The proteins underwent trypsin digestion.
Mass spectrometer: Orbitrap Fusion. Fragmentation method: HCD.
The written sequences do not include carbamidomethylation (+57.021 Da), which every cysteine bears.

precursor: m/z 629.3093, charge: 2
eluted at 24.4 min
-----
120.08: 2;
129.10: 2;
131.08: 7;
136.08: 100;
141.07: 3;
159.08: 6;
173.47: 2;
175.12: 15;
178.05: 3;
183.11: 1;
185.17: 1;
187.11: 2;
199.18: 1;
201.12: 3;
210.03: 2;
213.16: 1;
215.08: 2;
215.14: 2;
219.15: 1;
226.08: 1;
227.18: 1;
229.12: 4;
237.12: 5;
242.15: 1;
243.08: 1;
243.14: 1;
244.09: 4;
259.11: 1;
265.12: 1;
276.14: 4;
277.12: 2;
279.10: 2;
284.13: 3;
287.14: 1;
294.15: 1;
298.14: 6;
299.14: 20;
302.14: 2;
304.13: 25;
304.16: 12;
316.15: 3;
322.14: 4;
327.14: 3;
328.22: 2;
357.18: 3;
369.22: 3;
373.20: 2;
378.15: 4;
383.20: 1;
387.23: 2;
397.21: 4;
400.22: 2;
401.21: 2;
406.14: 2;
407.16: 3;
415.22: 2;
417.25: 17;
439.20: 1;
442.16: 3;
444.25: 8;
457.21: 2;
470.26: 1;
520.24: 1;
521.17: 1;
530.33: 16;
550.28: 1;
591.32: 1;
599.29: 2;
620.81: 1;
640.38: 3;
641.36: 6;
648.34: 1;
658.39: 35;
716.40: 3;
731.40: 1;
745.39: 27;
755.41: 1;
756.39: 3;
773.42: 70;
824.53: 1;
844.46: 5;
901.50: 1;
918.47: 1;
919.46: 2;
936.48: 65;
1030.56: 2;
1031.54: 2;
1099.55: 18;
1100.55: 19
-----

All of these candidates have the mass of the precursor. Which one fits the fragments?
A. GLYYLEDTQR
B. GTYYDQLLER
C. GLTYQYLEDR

Choice B (GTYYDQLLER).

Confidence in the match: very strong, 99%
Ions assigned:
175.12	y1
304.16	y2
417.25	y3
530.33	y4
658.39	y5
773.42	y6
936.48	y7
1099.55	y8
550.28	y8(2+)
159.08	b2
322.14	b3
287.14	y2-NH3
400.22	y3-NH3
640.38	y5-H2O
641.36	y5-NH3
755.41	y6-H2O
756.39	y6-NH3
918.47	y7-H2O
919.46	y7-NH3
141.07	b2-H2O
304.13	b3-H2O
131.08	a2
294.15	a3
199.18	internal LL-CO
215.14	internal LE-CO
227.18	internal LL
237.12	internal TY-CO
242.15	internal QL
243.14	internal LE
244.09	internal DQ
265.12	internal TY
279.10	internal YD
299.14	internal YY-CO
327.14	internal YY
357.18	internal DQL
407.16	internal YDQ
442.16	internal YYD
470.26	internal DQLL
520.24	internal YDQL
136.08	immonium Y
1100.55	y8 13C